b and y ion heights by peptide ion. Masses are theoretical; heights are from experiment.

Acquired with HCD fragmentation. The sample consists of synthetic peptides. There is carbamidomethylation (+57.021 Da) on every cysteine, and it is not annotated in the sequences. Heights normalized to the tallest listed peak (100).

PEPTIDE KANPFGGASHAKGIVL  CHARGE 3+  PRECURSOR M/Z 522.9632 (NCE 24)
132.10|59 = y1
200.14|8 = b2
231.17|34 = y2
308.17|2 = b6++
314.18|7 = b3
369.24|11 = y7++
372.20|2 = b8++
411.24|5 = b4
412.75|7 = y8++
484.24|12 = b10++
505.29|7 = y11++
519.76|5 = b11++
529.37|4 = y5
558.30|3 = b5
578.83|3 = y12++
583.81|8 = b12++
600.41|12 = y6
612.32|16 = b13++
615.32|3 = b6
627.35|35 = y13++
668.86|81 = b14++
672.35|5 = b7
684.38|21 = y14++
718.39|100 = b15++
719.89|25 = y15++
737.47|7 = y7
743.38|7 = b8
830.42|8 = b9
1009.58|3 = y11

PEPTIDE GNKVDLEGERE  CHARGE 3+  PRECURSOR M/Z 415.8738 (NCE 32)
148.06|4 = y1
172.07|5 = b2
304.16|13 = y2
399.24|7 = b4
433.20|7 = y3
490.23|100 = y4
514.26|25 = b5
619.27|31 = y5
627.35|8 = b6
732.35|3 = y6
847.38|5 = y7
946.45|2 = y8

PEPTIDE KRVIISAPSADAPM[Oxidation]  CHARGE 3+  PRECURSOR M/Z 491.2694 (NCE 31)
166.05|23 = y1
263.11|100 = y2
334.14|4 = y3
384.76|5 = b7++
433.28|2 = b8++
476.80|3 = b9++
497.36|3 = b4
512.32|3 = b10++
569.83|29 = b11++
605.35|12 = b12++
610.44|5 = b5
697.47|3 = b6
704.29|3 = y7
768.51|18 = b7